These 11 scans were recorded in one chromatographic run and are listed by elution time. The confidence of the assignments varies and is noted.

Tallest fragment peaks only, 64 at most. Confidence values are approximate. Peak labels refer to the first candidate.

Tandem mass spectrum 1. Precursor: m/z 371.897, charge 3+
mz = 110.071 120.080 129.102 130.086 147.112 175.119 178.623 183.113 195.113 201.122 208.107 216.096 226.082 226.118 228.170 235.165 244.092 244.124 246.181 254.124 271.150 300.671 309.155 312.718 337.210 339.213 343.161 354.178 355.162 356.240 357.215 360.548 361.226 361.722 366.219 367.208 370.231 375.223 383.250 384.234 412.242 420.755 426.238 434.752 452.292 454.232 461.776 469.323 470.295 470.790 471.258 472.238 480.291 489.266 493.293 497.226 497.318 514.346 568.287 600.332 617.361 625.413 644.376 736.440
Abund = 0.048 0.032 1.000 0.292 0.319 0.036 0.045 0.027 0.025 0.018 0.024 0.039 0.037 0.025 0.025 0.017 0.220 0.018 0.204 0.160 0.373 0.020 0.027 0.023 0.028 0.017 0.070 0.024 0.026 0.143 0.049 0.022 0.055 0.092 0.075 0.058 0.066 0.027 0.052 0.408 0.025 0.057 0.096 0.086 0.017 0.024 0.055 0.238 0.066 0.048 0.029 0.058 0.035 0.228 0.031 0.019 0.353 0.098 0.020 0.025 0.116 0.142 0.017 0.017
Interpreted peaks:
129.10 y1-H2O
384.23 b3
271.15 b2
497.32 b4
147.11 y1
130.09 y1-NH3
469.32 a4
489.27 y4
244.09 int. NE
246.18 y2
254.12 b2-NH3
356.24 a3
625.41 b5
617.36 y5
426.24 b7-NH3(2+)
361.72 b6-NH3(2+)
434.75 b7(2+)
366.22 parent-NH3(3+)
343.16 int. NEV
370.23 b6(2+)
367.21 b3-NH3
472.24 y4-NH3
361.23 b6-H2O(2+)
357.22 y3-H2O
216.10 int. NE-CO
226.08 int. NE-H2O
480.29 b4-NH3
471.26 y4-H2O
375.22 y3
600.33 y5-NH3
228.17 y2-H2O
300.67 y5-NH3(2+)
Peptide matches:
  NRIIKNEVK	0.99
Modified residues: none; Formula: C48H88N16O14; Share of listed intensity explained: 83%; Order not shown by the fragments: N1-R2

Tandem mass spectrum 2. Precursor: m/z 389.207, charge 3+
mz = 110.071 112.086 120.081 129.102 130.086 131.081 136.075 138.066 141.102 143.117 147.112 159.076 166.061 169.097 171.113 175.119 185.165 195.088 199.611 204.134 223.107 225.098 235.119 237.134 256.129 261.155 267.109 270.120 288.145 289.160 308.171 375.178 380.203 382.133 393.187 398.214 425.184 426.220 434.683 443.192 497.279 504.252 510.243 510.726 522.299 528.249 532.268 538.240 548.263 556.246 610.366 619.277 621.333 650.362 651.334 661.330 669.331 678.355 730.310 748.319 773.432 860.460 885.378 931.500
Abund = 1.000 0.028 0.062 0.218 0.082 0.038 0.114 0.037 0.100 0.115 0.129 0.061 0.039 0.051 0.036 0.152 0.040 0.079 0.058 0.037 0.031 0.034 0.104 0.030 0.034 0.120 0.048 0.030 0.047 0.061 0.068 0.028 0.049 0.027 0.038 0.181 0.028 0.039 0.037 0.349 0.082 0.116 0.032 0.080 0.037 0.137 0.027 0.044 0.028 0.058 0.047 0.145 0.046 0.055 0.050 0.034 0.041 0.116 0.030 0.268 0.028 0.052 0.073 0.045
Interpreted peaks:
110.07 imm(H)
129.10 y1-H2O
398.21 y4
147.11 y1
261.16 y3
136.08 imm(Y)
235.12 b2
141.10 int. PA-CO
497.28 y5
130.09 y1-NH3
195.09 int. HG
159.08 int. AS
556.25 b5
199.61 y4(2+)
860.46 y8
169.10 int. PA
651.33 b6-H2O
380.20 y4-H2O
610.37 y6
288.15 b3-H2O
931.50 y9
538.24 b5-H2O
669.33 b6
131.08 y3(2+)
393.19 b4
204.13 y2
256.13 int. PAS
237.13 int. VH
375.18 b4-H2O
773.43 y7
Peptide matches:
  HPASYLVHGGK	0.99
Modified residues: none; Formula: C53H80N16O14; Share of listed intensity explained: 55%; Order not shown by the fragments: H1-P2
Looks chimeric with: LGIHEDSQNR, 3+, precursor 390.19. Ions: b2 171.11, y1 175.12, y2 289.16, y4 504.25, y5 619.28, y6 748.32, y7 885.38

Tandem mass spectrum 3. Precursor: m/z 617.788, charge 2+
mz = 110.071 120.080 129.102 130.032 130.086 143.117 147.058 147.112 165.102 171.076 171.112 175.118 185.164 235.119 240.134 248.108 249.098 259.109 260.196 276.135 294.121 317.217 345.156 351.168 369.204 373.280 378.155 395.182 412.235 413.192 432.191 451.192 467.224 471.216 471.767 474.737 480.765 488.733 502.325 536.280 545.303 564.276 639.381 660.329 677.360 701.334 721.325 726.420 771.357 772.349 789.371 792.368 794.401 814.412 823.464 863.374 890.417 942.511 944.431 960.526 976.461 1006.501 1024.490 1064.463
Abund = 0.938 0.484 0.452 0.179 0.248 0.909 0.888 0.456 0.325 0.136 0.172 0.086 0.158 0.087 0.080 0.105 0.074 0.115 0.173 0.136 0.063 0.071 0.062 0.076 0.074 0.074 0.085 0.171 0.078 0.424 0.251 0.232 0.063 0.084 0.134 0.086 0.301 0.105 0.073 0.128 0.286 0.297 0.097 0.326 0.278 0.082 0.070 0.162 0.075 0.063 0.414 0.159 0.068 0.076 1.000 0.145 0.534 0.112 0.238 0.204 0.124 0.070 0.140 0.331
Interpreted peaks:
143.12 a2
890.42 y9
147.11 y1
129.10 y1-H2O
789.37 y8
1064.46 y10
660.33 y7
545.30 y6
130.09 y1-NH3
260.20 y2
171.11 b2
771.36 y8-H2O
317.22 y3
772.35 y8-NH3
345.16 b3
Peptide matches:
  GIC[+71.0371]TEDGGNGIK	0.90
Looks chimeric with: FQHPSHELLK, 2+, precursor 618.33. Ions: b2 276.14, y3 373.28, b3 413.19, y4 502.33, y5 639.38, y7 823.46, b7 863.37, y8 960.53, b8 976.46

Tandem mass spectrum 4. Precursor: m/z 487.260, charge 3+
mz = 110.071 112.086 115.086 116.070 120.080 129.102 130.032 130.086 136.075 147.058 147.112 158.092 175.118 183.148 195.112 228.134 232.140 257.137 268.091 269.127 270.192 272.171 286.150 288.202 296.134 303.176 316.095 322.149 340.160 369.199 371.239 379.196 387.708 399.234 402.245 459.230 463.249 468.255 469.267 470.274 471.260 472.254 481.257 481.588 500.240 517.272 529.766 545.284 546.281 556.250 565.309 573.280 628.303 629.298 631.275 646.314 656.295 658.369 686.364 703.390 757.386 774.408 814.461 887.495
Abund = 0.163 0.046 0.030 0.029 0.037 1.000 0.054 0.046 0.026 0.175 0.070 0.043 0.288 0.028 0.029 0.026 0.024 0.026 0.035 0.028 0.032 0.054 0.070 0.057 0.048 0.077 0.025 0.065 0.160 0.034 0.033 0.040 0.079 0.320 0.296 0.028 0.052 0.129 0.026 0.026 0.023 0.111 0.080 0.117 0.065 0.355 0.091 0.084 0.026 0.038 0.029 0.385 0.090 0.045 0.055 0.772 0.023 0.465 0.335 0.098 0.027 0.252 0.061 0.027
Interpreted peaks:
646.31 y5
658.37 a5
573.28 b4
517.27 y4
686.36 b5
399.23 b3
402.25 y3
175.12 y1
774.41 y6
481.59 parent-NH3(3+)
472.25 b7(2+)
529.77 b8(2+)
628.30 y5-H2O
545.28 a4
481.26 parent-H2O(3+)
387.71 y6(2+)
303.18 y2
286.15 y2-NH3
500.24 y4-NH3
814.46 b6
463.25 b7-H2O(2+)
112.09 imm(R-NH3)
158.09 y1-NH3
379.20 y6-NH3(2+)
556.25 b4-NH3
371.24 a3
270.19 b2
887.50 y7
757.39 y6-NH3
228.13 int. VQ
Peptide matches:
  RLEC[+71.0371]LKEDVQR	0.90

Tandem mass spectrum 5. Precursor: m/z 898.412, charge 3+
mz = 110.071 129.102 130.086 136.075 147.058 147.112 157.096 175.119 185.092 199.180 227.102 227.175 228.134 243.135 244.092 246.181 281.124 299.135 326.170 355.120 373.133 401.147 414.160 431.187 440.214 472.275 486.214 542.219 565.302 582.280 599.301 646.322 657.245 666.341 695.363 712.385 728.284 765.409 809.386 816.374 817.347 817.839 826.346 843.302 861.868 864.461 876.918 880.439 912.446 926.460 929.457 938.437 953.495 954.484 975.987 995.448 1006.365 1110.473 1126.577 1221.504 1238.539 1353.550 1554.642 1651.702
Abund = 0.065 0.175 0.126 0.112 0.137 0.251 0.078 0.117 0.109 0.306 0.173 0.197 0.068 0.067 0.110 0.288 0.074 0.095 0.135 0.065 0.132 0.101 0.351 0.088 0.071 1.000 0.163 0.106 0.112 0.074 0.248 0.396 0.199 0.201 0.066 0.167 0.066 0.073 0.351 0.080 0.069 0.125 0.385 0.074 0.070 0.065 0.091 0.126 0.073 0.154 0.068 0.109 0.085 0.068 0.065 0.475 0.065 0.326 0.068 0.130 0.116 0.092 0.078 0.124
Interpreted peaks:
472.28 y4
995.45 y8
646.32 y5
826.35 y14(2+)
809.39 y6
414.16 int. PSND
1110.47 y9
199.18 a2
246.18 y2
147.11 y1
599.30 b5
657.25 int. PSNDQD
227.18 b2
129.10 y1-H2O
227.10 int. PE
712.39 b6
326.17 int. PEV
373.13 int. EEN
1221.50 y10-NH3
130.09 y1-NH3
817.84 y14-NH3(2+)
1651.70 y14
1238.54 y10
136.08 imm(Y)
244.09 int. EN
938.44 y7
185.09 int. PS
542.22 int. PSNDQ
401.15 int. C[+71.0371]PE
299.14 int. PSN
1353.55 y11
953.50 b9-H2O
1554.64 y13
157.10 int. PS-CO
281.12 int. PSN-H2O
582.28 b5-NH3
861.87 y15(2+)
817.35 y14-H2O(2+)
228.13 int. NI
954.48 b9-NH3
243.14 int. IE
695.36 b6-NH3
Peptide matches:
  IIEENITSAAPSNDQDGEYC[+71.0371]PEVK	0.90

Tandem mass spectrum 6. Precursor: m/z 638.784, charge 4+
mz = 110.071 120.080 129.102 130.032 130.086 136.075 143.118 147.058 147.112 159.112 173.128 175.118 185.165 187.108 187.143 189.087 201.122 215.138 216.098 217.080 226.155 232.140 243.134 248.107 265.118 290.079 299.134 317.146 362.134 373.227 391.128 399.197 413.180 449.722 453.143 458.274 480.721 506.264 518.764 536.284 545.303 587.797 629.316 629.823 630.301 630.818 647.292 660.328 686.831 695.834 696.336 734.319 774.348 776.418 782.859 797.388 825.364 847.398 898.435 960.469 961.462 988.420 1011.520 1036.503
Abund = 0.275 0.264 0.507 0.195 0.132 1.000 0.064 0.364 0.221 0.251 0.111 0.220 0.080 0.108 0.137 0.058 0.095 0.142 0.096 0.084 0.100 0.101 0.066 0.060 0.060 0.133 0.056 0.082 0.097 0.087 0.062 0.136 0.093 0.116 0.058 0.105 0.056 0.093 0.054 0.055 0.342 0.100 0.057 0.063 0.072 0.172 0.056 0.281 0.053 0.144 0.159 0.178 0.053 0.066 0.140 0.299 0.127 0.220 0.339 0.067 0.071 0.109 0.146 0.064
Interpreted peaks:
136.08 imm(Y)
545.30 y5
898.44 y8
797.39 y7
660.33 y6
110.07 imm(H)
120.08 imm(F)
159.11 int. SV-CO
175.12 y1
696.34 y12(2+) iso1
1011.52 y9
695.83 y12(2+)
215.14 int. LT
782.86 y13(2+)
187.14 int. LT-CO
399.20 y7(2+)
290.08 int. C[+71.0371]D
825.36 b6
449.72 y8(2+)
988.42 b7
187.11 int. SV
458.27 y4
226.16 b2
587.80 y10(2+)
506.26 y9(2+)
413.18 b6(2+)
373.23 b3
217.08 int. DT
629.82 y11-H2O(2+) iso1
391.13 int. C[+71.0371]DT
265.12 int. TY
189.09 int. DT-CO
453.14 int. YC[+71.0371]D
629.32 y11-H2O(2+)
536.28 b4
686.83 y12-H2O(2+)
774.35 y13-NH3(2+)
Peptide matches:
  PKFYC[+71.0371]DYC[+71.0371]DTYLTHDSPSVR	0.90

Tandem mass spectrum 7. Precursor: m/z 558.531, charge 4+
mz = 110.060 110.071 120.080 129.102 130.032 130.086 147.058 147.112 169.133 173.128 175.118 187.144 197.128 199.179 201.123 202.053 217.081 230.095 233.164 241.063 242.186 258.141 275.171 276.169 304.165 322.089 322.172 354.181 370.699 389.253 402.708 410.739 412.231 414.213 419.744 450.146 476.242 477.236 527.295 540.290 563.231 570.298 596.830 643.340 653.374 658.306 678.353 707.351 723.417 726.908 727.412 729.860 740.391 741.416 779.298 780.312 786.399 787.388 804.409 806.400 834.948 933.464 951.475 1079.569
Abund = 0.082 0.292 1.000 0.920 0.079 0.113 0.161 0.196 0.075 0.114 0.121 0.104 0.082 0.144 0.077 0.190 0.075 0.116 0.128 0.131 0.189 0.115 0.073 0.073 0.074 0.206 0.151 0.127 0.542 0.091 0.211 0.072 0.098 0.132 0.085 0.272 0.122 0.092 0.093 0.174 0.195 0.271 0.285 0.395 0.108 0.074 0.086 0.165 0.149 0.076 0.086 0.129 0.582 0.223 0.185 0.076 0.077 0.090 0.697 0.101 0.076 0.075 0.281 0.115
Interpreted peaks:
120.08 imm(F)
129.10 y1-H2O
804.41 y7
110.07 imm(H)
596.83 y10(2+)
951.48 y8
450.15 b3
570.30 y5
402.71 y7(2+)
322.09 b2
147.11 y1
563.23 b4
242.19 int. LK
779.30 b6
540.29 y9(2+)
707.35 y6
147.06 a1
354.18 y6(2+)
476.24 y8(2+)
1079.57 y9
258.14 y2-NH3
130.09 y1-NH3
653.37 y11(2+)
412.23 y3
477.24 int. LTDF
389.25 int. LKF
787.39 y7-NH3
727.41 y12(2+) iso1
786.40 y7-H2O
834.95 y14(2+)
726.91 y12(2+)
933.46 y8-H2O
217.08 int. TD
658.31 int. PHSAHQ
276.17 int. KF
275.17 y2
Peptide matches:
  C[+71.0371]M[+15.9949]QLTDFILKFPHSAHQK	0.90

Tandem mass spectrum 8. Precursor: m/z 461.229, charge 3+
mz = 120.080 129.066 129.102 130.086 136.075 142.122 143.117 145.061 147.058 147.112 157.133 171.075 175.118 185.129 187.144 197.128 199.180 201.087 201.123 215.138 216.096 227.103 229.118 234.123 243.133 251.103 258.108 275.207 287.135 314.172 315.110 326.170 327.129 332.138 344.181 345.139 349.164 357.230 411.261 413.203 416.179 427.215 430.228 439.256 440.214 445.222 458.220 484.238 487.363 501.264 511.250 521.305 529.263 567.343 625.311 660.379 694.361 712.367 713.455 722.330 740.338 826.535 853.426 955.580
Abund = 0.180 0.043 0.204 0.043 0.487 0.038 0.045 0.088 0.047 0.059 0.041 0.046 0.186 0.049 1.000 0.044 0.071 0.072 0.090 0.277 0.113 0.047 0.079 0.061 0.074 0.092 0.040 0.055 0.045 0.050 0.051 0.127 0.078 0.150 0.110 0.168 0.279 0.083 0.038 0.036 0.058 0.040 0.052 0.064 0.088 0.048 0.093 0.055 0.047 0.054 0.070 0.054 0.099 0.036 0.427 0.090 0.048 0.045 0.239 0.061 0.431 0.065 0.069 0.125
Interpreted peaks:
136.08 imm(Y)
740.34 y5
625.31 y4
349.16 y2
215.14 int. EL-CO
175.12 y1
345.14 b4
332.14 y2-NH3
216.10 b3
529.26 b6
458.22 b5
201.12 int. LD-CO
145.06 b2
440.21 b5-H2O
229.12 int. LD
327.13 b4-H2O
243.13 int. EL
201.09 int. AE
511.25 b6-H2O
853.43 y6
722.33 y5-H2O
501.26 a6
430.23 a5
314.17 int. AEL
185.13 int. LA
445.22 y3-NH3
129.07 int. GA
157.13 int. LA-CO
258.11 int. GAE
427.22 y6(2+)
Peptide matches:
  SGAELALDYLC[+71.0371]R	0.90

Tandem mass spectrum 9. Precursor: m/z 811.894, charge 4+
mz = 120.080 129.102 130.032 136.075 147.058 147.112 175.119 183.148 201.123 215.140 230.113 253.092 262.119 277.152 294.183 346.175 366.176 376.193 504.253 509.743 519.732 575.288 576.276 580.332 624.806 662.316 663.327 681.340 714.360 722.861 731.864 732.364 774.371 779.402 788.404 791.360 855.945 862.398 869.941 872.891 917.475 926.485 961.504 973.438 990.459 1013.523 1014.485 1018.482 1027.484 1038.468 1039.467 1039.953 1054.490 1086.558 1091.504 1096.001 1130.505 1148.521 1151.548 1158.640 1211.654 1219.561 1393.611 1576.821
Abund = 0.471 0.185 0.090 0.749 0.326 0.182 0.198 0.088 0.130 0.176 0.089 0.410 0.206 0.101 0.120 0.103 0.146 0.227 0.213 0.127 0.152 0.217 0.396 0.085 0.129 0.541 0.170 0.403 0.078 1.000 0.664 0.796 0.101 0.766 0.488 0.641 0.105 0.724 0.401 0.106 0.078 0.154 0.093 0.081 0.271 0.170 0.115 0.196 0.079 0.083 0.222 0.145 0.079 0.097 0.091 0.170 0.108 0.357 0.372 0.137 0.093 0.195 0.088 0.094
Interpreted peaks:
722.86 b13-H2O(2+)
732.36 b13(2+) iso1
779.40 b14-H2O(2+)
136.08 imm(Y)
862.40 y8
731.86 b13(2+)
791.36 y7
662.32 y6
788.40 b14(2+)
253.09 b2
681.34 b12(2+)
869.94 b15(2+)
576.28 b10(2+)
1151.55 b10
1148.52 y11
990.46 y9
376.19 y3
575.29 y5
504.25 y4
175.12 y1
1219.56 y12
215.14 int. LT
1013.52 b17(2+)
926.49 b16(2+)
519.73 b9(2+)
366.18 b3
624.81 b11(2+)
1130.51 y11-H2O
277.15 int. LY
1091.50 y10
230.11 int. TQ
1393.61 y13
1038.47 b9
973.44 y9-NH3
917.48 b16-H2O(2+)
Peptide matches:
  DHLGDNRTELPLTLYLC[+71.0371]AGTQAESAQSNR	0.90

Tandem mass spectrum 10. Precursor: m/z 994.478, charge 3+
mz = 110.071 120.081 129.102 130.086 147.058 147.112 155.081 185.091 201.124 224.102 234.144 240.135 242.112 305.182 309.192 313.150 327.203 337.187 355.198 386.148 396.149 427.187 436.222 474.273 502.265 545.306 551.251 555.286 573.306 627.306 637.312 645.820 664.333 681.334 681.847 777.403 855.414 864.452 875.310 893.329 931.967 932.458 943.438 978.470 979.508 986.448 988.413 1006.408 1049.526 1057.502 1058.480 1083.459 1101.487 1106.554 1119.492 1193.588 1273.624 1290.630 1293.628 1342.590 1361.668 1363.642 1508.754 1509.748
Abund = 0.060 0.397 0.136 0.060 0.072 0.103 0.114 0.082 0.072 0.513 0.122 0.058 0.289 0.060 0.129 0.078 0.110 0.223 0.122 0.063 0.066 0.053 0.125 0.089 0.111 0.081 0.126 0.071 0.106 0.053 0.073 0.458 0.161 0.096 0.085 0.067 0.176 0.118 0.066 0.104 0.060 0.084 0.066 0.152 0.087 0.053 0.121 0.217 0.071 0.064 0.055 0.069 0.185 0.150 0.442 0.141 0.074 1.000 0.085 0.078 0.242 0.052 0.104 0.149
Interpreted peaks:
1290.63 y13
224.10 int. PGS-H2O
645.82 y13(2+)
1119.49 b11
120.08 imm(F)
242.11 int. PGS
1361.67 y14
1006.41 b10
1101.49 b11-H2O
664.33 y6
1106.55 y11
1509.75 y15 iso1
1193.59 y12
129.10 y1-H2O
551.25 y5
436.22 y4
355.20 int. LPGS
234.14 y2
988.41 b10-H2O
864.45 y8
155.08 int. PG
502.27 int. PGSIF
573.31 int. PGSIFA
893.33 b9
1508.75 y15
147.11 y1
681.33 y14(2+)
979.51 y20-H2O(2+)
185.09 int. PS
313.15 int. APSG
1342.59 b14-H2O
637.31 y13-NH3(2+)
201.12 int. SI
1049.53 y10
875.31 b9-H2O
130.09 y1-NH3
931.97 y19(2+)
305.18 y3
Peptide matches:
  EAGC[+71.0371]SSETGLLPGSIFAPSGANSLLDMASK	0.90

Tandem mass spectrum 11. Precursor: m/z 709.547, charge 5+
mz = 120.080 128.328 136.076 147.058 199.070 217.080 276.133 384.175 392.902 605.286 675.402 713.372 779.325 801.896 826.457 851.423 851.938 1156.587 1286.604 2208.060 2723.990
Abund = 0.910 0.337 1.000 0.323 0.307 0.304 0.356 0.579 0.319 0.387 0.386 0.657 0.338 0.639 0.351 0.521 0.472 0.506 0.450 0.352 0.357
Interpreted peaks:
136.08 imm(Y)
120.08 imm(F)
713.37 y6
801.90 y14(2+)
851.42 y15(2+)
276.13 b2
826.46 y7
199.07 int. SE-H2O
217.08 int. SE
Peptide matches:
  FQSSAVM[+15.9949]ALQEASEAYLVGLFEDTNLC[+71.0371]AIHAK	0.60

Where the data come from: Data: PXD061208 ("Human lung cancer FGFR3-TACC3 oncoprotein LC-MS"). The sample was obtained from Homo sapiens. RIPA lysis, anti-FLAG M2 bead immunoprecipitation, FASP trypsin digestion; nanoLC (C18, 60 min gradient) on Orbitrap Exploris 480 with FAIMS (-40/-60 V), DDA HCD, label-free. Experimental condition: strain: A549; material: cell lysate immunoprecipitate; genotype: FGFR3 overexpression; extract: anti-FLAG immunoprecipitation. Digestion was done with trypsin. Spectra from Orbitrap Exploris 480, fragmentation method HCD.